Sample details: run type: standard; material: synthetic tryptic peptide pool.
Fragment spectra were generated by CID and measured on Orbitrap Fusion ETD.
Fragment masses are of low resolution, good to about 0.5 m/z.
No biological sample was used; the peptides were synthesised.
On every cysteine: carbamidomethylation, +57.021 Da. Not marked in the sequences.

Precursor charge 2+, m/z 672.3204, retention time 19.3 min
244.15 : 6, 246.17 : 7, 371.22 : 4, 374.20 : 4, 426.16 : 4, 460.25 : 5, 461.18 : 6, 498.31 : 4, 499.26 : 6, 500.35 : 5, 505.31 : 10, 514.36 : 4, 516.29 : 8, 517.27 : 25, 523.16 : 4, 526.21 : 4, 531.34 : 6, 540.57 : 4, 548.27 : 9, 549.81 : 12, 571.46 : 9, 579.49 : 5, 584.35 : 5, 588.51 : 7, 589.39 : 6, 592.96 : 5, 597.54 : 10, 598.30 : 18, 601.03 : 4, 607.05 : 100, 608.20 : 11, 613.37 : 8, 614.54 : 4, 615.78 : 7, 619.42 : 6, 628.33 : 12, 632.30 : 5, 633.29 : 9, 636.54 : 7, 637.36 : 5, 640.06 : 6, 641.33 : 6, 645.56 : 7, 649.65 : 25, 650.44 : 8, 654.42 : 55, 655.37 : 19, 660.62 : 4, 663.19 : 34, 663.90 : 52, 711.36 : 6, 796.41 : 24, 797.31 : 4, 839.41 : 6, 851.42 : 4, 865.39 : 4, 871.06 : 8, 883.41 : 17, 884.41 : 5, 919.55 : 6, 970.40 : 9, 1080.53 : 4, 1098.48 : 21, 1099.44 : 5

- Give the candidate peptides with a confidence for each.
  1. APAQHQYSSQNL 99%

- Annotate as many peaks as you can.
  246.17 y_2, 374.20 y_3, 461.18 y_4, 505.31 b_5, 531.34 y_5-NH3, 548.27 y_5, 549.81 b_10²⁺, 607.05 b_11²⁺, 633.29 b_6, 663.19 precursor-H2O²⁺, 711.36 y_6, 796.41 b_7, 797.31 b_7 iso1, 839.41 y_7, 865.39 b_8-H2O, 883.41 b_8, 884.41 b_8 iso1, 970.40 b_9, 1080.53 b_10-H2O, 1098.48 b_10, 1099.44 b_10 iso1

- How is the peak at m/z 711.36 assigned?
  The peak at m/z 711.36 comes from y_6, that is, the last 6 residues (YSSQNL), charge 1+.

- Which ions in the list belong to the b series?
  b5, b6, b7, b8, b9, b10 and b11.